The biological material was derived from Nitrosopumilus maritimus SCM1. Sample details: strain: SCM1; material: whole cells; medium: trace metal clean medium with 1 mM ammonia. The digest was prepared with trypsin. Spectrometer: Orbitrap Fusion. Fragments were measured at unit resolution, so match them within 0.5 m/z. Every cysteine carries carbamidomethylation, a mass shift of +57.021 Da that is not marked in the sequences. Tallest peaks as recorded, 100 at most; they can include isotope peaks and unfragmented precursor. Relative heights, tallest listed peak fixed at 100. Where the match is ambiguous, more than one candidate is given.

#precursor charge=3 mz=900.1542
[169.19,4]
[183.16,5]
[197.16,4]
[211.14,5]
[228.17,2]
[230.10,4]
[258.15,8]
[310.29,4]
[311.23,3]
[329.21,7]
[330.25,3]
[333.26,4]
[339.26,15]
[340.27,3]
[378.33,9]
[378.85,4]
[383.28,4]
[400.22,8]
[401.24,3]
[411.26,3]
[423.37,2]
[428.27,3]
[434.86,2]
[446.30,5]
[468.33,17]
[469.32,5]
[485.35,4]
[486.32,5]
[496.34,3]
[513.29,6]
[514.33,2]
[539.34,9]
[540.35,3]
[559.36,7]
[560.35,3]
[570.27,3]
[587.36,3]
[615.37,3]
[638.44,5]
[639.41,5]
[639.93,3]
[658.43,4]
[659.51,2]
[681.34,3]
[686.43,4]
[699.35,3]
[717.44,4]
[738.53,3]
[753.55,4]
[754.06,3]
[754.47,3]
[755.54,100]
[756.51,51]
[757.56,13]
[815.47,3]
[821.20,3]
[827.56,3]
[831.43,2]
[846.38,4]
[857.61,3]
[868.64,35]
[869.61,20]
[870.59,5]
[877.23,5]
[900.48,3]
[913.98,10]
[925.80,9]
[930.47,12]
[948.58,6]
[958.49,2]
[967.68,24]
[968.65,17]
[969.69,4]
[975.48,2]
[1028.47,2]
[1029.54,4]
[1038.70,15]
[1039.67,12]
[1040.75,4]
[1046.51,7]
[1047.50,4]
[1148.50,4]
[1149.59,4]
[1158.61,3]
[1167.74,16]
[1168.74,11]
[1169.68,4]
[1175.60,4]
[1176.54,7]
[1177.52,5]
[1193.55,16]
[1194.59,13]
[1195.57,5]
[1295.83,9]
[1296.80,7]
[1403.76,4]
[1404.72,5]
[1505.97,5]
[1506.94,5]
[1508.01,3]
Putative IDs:
  GLNDLGFEEAFPIQEAVIPVLLTGR [0.99]
Modified residues: none | Molecular formula: C124H196N30O37 | Error: +1.1 ppm | Backbone bonds with an ion: 18 of 24 | Organism: Nitrosopumilus maritimus | Stretches of unproven order: G1-D4, P12-I13, T23-R25
Peak labels: y3 = 333.26, y7(2+) = 378.33, b4 = 400.22, b4 isotope = 401.24, y4-H2O = 428.27, y4 = 446.30, b5 = 513.29, b5 isotope = 514.33, y5 = 559.36, y5 isotope = 560.35, b6 = 570.27, y6 = 658.43, b7-H2O = 699.35, b7 = 717.44, y7-NH3 = 738.53, y14(2+) = 753.55, y7 = 755.54, y7 isotope = 756.51, b8 = 846.38, y8 = 868.64, y8 isotope = 869.61, b9-NH3 = 958.49, y9 = 967.68, y9 isotope = 968.65, b9 = 975.48, b10-H2O = 1028.47, y10 = 1038.70, y10 isotope = 1039.67, b10 = 1046.51, b10 isotope = 1047.50, y11 = 1167.74, y11 isotope = 1168.74, b11-H2O = 1175.60, b11-NH3 = 1176.54, b11-NH3 isotope = 1177.52, b11 = 1193.55, b11 isotope = 1194.59, y12 = 1295.83, y12 isotope = 1296.80, b13 = 1403.76, b13 isotope = 1404.72, y14 = 1505.97, y14 isotope = 1506.94